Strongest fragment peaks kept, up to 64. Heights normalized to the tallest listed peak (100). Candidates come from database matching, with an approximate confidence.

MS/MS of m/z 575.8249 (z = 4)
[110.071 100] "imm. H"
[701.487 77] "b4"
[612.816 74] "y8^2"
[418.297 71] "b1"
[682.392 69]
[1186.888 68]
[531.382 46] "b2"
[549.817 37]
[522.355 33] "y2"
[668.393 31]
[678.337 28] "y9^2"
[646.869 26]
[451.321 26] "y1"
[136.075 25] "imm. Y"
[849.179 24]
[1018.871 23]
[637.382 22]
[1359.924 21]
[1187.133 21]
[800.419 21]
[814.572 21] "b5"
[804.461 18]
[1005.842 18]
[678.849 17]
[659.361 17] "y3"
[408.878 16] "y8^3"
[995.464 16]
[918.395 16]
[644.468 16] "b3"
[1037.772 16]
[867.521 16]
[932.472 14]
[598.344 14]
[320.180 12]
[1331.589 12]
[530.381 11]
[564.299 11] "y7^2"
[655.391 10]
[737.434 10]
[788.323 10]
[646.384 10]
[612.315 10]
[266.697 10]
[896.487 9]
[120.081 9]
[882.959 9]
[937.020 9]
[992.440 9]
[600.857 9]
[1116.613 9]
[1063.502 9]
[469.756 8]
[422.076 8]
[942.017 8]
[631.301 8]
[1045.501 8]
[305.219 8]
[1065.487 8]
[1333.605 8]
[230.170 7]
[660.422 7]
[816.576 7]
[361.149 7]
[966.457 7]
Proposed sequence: (+304.21)-LILGLMMPPAHYDAK(+304.21) plus a sodium ion in place of a proton (+21.982 Da), site not determined [90%]
Organism: Homo sapiens

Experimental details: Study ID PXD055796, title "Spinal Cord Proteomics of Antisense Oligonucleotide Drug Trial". Sampled organism(s): Homo sapiens. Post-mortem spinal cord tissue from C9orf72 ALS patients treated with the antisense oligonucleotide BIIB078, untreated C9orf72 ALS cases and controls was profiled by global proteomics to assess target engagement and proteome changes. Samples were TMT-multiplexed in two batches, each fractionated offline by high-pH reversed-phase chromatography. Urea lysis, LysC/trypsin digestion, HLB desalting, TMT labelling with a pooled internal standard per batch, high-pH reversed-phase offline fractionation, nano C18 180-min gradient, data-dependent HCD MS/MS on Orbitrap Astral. The sample: run type: fraction series; material: spinal cord tissue; extract: high-pH reversed-phase peptide fraction; fraction: 58. Digestion was done with trypsin. Setup: Orbitrap Astral, HCD.